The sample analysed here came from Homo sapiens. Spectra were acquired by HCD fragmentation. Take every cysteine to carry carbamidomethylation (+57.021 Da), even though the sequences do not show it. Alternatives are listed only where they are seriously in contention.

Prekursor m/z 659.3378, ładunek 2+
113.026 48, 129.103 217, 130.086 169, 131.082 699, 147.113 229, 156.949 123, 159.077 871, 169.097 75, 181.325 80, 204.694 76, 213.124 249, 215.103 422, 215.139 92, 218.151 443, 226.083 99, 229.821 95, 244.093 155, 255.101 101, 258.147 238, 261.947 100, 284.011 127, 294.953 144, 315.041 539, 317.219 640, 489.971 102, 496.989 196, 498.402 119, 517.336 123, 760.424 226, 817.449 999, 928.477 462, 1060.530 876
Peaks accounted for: [(147.113, "y1"), (218.151, "y2"), (317.219, "y3"), (517.336, "y5"), (760.424, "y7"), (817.449, "y8"), (1060.530, "y10"), (159.077, "b2"), (258.147, "b3"), (129.103, "y1-H2O"), (130.086, "y1-NH3"), (928.477, "y9-NH3"), (131.082, "a2"), (215.103, "int. VD"), (244.093, "int. DQ")]
Potential peptides:
  SAVDQGNESIVAK - high, 99%
Precursor mass error: +2.9 ppm
Species: Homo sapiens